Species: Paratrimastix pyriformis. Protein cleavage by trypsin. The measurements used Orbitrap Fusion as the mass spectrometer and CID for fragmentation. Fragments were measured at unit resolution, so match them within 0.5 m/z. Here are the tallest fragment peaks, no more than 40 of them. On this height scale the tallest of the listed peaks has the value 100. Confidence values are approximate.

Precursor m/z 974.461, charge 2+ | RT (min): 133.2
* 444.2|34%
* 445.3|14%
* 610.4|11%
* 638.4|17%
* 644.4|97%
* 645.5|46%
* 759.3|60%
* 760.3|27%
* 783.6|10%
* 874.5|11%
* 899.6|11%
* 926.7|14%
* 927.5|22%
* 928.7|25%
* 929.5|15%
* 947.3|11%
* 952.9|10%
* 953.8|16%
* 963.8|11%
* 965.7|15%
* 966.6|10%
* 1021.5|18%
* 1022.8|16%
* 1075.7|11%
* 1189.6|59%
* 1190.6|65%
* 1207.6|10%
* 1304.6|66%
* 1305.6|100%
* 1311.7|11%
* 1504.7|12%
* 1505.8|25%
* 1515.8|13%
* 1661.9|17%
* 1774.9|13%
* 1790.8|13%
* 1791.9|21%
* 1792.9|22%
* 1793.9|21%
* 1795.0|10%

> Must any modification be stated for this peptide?
Yep: a TMT 6/10/11-plex tag on the N-terminus and carbamidomethylation on C5.

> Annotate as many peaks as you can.
444.2: y4+; 644.4: y6+ +AE; 759.3: y7+ +D; 874.5: y8+ +D; 1021.5: y9+ +F; 1661.9: y14+; 638.4: b4+; 927.5: b6+ +C(cam)E; 1189.6: b8+ +FD; 1304.6: b9+ +D; 1504.7: b11+ +AE; 610.4: a4+; 899.6: a6+; 965.7: prec-H2O++; 445.3: y4+ iso1; 645.5: y6+ iso1; 760.3: y7+ iso1

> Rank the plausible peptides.
(tmt)-GFGFC(cam)EFDDAEGVLR (0.99)

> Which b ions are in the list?
b4, b6, b8, b9 and b11.

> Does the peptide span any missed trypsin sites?
No.

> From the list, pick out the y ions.
y4, y6, y7, y8, y9 and y14.